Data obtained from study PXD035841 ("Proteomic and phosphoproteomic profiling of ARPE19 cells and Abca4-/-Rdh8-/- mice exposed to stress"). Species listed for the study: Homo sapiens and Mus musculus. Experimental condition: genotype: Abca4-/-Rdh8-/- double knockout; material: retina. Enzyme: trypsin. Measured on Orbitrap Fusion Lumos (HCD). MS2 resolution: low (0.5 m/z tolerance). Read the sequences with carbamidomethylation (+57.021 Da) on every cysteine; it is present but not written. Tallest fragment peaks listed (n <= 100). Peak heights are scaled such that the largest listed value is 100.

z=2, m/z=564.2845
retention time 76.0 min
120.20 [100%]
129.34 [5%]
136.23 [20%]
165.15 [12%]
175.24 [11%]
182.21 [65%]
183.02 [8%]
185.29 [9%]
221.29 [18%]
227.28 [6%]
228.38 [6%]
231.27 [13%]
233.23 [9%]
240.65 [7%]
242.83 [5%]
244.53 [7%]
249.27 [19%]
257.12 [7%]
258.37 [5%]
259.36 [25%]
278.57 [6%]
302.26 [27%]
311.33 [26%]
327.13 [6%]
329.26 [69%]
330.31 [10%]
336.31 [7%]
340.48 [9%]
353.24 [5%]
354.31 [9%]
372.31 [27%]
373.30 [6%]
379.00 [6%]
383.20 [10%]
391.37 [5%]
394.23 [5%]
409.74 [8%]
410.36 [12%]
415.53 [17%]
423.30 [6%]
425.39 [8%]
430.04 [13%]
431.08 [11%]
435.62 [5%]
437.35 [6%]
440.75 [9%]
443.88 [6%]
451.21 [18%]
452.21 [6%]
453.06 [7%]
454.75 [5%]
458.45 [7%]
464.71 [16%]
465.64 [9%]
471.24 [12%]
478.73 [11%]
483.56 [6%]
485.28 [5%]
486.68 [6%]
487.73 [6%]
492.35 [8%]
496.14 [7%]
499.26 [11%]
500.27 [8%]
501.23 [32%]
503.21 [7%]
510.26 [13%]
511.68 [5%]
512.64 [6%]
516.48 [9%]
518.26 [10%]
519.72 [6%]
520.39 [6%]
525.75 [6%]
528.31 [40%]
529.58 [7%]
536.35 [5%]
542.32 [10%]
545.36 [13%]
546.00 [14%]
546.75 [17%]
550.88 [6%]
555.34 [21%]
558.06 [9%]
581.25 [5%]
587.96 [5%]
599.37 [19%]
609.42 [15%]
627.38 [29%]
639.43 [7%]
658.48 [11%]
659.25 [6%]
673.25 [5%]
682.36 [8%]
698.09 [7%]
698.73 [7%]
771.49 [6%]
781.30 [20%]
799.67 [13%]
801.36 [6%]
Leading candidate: EEIVGVATFY
Match confidence: 99%
Modifications: none
Chemical formula: C53H78N10O17
Calculated monoisotopic mass: 1126.5546 Da
Precursor mass error: -0.2 ppm
Explained intensity: 42%
Backbone bonds with an ion: 7 of 9
Ions assigned: {"y1+": 182.21, "y2+": 329.26, "y4+": 501.23, "b2+": 259.36, "b3+": 372.31, "b4+": 471.24, "b5+": 528.31, "b6+": 627.38, "b8+": 799.67, "y2-H2O+": 311.33, "y6-H2O+": 639.43, "b3-H2O+": 354.31, "b6-H2O+": 609.42, "a2+": 231.27, "precursor-H2O++": 555.34, "immonium F": 120.20, "immonium Y": 136.23, "b3+ M+1": 373.30}